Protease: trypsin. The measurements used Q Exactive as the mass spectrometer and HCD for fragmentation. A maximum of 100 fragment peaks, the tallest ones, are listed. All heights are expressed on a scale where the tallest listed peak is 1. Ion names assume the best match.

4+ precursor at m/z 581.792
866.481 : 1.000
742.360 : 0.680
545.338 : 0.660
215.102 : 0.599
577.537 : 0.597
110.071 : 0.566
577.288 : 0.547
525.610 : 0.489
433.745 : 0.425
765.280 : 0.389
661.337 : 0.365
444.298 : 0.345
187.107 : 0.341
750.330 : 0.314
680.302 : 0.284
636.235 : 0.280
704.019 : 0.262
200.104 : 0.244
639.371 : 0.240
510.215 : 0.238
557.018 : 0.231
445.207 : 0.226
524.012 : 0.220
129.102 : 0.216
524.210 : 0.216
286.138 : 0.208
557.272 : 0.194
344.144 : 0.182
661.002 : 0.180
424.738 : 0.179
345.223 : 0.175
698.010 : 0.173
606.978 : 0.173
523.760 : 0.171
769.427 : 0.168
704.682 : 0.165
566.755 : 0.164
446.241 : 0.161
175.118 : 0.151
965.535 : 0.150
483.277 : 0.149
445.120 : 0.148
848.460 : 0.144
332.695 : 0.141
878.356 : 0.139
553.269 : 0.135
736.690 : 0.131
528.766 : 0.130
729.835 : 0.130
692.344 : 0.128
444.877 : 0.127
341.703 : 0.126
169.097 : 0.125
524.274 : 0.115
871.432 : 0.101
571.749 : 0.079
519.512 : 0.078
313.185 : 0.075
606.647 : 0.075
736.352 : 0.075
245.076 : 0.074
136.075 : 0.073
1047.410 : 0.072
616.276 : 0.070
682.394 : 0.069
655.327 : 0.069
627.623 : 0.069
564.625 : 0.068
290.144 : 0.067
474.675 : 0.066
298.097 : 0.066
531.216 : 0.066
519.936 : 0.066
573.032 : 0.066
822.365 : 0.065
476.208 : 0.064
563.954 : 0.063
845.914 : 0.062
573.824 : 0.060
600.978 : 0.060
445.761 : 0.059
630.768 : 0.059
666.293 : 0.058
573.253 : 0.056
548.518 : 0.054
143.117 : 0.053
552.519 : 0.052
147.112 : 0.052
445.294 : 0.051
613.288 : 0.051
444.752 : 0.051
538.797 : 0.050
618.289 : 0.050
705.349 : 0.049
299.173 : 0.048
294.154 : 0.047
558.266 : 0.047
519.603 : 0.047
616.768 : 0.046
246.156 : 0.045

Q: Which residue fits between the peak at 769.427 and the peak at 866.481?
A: Gap: 97.054 | Match: proline (P) | Residue mass: 97.053

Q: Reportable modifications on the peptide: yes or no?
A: Yes, the following: carbamidomethylation on C7.

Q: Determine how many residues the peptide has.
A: 20 residues.

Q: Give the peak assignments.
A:
- y1, 175.118
- y2, 246.156
- y3, 345.223
- y4, 444.298
- y5, 545.338
- y6, 682.394
- y6^2, 341.703
- y7, 769.427
- y8, 866.481
- y8^2, 433.745
- y9, 965.535
- y9^2, 483.277
- y12^2, 639.371
- y14^3, 525.610
- y15^3, 563.954
- y16^3, 606.647
- y17^3, 661.002
- y18^3, 704.019
- y19^3, 742.360
- y19^4, 557.018
- b2, 215.102
- b3, 344.144
- b6, 750.330
- b8, 1047.410
- b8^2, 524.210
- b10^2, 616.276
- b11^2, 680.302
- b12^2, 729.835
- b16^3, 627.623
- y6-18^2, 332.695
- y8-18, 848.460
- y8-18^2, 424.738
- y10-17^2, 538.797
- y11-18^2, 573.824
- b9-18^2, 571.749
- a2, 187.107
- parent-18^4, 577.288
- parent-17^4, 577.537
- internal-AQ, 200.104
- internal-DE, 245.076
- internal-C(cam)H, 298.097
- internal-AQV, 299.173
- internal-LAQ, 313.185
- imm H, 110.071
- imm Y, 136.075
- y19^4 isotope, 557.272
- y17^3 isotope, 661.337

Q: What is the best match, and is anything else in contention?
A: VDEYKDC(cam)HLAQVPSHTVVAR - 99%